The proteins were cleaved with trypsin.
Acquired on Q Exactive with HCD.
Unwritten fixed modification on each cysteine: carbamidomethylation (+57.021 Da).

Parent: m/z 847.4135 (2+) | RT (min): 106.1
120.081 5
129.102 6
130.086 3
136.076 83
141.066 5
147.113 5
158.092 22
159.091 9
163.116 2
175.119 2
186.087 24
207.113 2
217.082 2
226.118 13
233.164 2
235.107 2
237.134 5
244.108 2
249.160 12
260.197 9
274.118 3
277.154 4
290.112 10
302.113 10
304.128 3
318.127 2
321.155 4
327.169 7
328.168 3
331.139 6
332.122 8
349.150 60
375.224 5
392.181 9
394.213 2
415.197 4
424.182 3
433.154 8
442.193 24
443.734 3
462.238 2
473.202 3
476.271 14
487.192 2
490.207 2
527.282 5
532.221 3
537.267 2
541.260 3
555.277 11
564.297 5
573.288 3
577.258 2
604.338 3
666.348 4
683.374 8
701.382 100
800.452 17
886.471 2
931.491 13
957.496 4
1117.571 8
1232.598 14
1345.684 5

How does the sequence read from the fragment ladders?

The precursor sits at m/z 847.4135 with charge 2+, so the neutral mass is 1692.812 Da.

y series (read from the C-terminus; start 19.018, water plus a proton):
y1 147.113: +128.095 = K
y2 260.197: +113.084 = L/I
y3 375.224: +115.027 = D
y4 476.271: +101.047 = T
y6 701.382: +225.111 = possibly P + Q (order not shown)
y7 800.452: +99.070 = V
y8 931.491: +131.039 = M
y9 1117.571: +186.080 = W
y10 1232.598: +115.027 = D
y11 1345.684: +113.086 = L/I
Difference between MH+ and the last y ion: 348.14 = a gap (residues unknown)

We read the b series from the N-terminus, starting from a proton (1.007):
b2 186.087: +185.080 = possibly A + N, or G + Q (order not shown)
b3 349.150: +163.063 = Y
b4 462.238: +113.088 = L/I
b5 577.258: +115.020 = D

These steps get as far as [185.080 Da]YLDWMV[225.111 Da]TDLK, leaving the gaps open. Any L could be I.

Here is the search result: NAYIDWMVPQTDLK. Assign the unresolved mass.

NA weighs 185.080, for the gap of 185.080.
PQ weighs 225.111, for the gap of 225.111.
Calculated mass 1692.818 Da; observed 1692.812 Da.

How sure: 99%
Fragment ions: 147.113 y1 +K, 260.197 y2 +L, 375.224 y3 +D, 476.271 y4 +T, 701.382 y6 +PQ, 800.452 y7 +V, 931.491 y8 +M, 1117.571 y9 +W, 1232.598 y10 +D, 1345.684 y11 +I, 186.087 b2 +NA, 349.150 b3 +Y, 462.238 b4 +I, 577.258 b5 +D, 129.102 y1-H2O, 130.086 y1-NH3, 683.374 y6-H2O, 331.139 b3-H2O, 332.122 b3-NH3, 158.092 a2, 321.155 a3, 207.113 int. AY-CO, 217.082 int. TD, 226.118 int. PQ, 235.107 int. AY, 249.160 int. YI-CO, 274.118 int. DW-CO, 277.154 int. YI, 302.113 int. DW, 318.127 int. WM, 327.169 int. PQT, 328.168 int. MVP, 392.181 int. YID, 415.197 int. IDW, 433.154 int. DWM, 442.193 int. PQTD, 532.221 int. DWMV, 555.277 int. PQTDL, 136.076 Y immonium, 159.091 W immonium